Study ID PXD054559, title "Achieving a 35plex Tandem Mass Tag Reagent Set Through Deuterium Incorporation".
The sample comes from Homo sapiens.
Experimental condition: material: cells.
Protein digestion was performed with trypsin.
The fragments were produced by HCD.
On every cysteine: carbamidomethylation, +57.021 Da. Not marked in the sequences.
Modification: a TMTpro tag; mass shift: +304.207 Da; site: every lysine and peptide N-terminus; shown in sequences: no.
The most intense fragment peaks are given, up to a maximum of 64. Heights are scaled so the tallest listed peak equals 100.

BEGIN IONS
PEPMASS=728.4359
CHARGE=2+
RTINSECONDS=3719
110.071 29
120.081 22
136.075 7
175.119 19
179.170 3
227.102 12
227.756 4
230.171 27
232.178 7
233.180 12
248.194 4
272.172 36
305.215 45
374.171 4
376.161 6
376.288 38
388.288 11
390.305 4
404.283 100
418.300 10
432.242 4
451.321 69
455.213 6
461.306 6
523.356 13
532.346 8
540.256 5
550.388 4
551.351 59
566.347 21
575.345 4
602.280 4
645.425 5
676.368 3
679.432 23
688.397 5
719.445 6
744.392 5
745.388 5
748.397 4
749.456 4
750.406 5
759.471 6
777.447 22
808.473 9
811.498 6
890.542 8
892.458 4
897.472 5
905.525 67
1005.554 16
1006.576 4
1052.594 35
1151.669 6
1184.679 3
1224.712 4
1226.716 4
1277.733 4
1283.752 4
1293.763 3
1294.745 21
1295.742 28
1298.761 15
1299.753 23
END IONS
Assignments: 451.32 -> y1 +K; 566.35 -> y2 +D; 679.43 -> y3 +I; 808.47 -> y4 +E; 905.53 -> y5 +P; 1052.59 -> y6 +F; 404.28 -> b1 +V; 551.35 -> b2 +F; 777.45 -> b4 +PE; 1005.55 -> b6 +ID; 376.29 -> a1; 523.36 -> a2; 749.46 -> a4; 227.10 -> int PE; 374.17 -> int FPE; 455.21 -> int PEID; 120.08 -> imm. F; 305.22 -> intact tag
Matches:
1. VFPEIDK, 99%
Molecular formula: C56[13C]14H112N10[15N]4O18
Monoisotopic mass: 1454.8630 Da
Intensity explained: 58%
Cleavages seen: 6 of 6
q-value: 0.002
Protein match: tRNA-dihydrouridine(16/17) synthase [NAD(P)(+)]-like (DUS1L, Q6P1R4)
Organism: Homo sapiens
Neutral mass: 1454.857 Da
Residues the ladder does not order: none